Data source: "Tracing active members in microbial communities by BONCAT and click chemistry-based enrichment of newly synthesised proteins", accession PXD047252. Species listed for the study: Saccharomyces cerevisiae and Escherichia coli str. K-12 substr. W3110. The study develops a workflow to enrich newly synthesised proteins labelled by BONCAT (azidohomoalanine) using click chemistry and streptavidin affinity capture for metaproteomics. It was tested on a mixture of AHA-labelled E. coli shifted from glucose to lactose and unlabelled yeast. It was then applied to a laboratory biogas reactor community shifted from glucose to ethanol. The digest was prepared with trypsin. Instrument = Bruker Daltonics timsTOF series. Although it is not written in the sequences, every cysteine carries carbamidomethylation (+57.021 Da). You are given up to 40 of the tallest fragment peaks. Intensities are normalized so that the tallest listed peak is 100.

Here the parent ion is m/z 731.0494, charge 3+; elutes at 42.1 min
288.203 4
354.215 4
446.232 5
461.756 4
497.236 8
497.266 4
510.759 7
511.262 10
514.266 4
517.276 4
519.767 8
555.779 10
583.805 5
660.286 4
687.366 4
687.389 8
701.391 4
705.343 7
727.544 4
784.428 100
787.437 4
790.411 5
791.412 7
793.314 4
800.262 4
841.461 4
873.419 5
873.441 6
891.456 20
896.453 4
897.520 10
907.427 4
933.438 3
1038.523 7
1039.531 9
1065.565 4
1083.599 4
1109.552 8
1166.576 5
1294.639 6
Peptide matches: {"IREDYLTFAGQLPGNLDIR": "99%"}
Modified residues: none
Calculated monoisotopic mass: 2190.1433 Da
Precursor error: -7.7 ppm
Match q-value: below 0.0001
Species: Escherichia coli
Interpreted peaks:
288.203 4 y_2+
354.215 4 unassigned
446.232 5 b_7++
461.756 4 unassigned
497.236 8 b_4-NH3+
497.266 4 unassigned
510.759 7 b_8-H2O++
511.262 10 b_8-NH3++
514.266 4 b_4+
517.276 4 unassigned
519.767 8 b_8++
555.779 10 unassigned
583.805 5 b_10++
660.286 4 unassigned
687.366 4 unassigned
687.389 8 y_6+
701.391 4 y_13++
705.343 7 unassigned
727.544 4 unassigned
784.428 100 y_7+
787.437 4 unassigned
790.411 5 b_6+
791.412 7 unassigned
793.314 4 unassigned
800.262 4 unassigned
841.461 4 unassigned
873.419 5 unassigned
873.441 6 b_7-H2O+
891.456 20 b_7+
896.453 4 unassigned
897.520 10 y_8+
907.427 4 unassigned
933.438 3 unassigned
1038.523 7 b_8+
1039.531 9 y_18++
1065.565 4 y_10-NH3+
1083.599 4 unassigned
1109.552 8 b_9+
1166.576 5 b_10+
1294.639 6 b_11+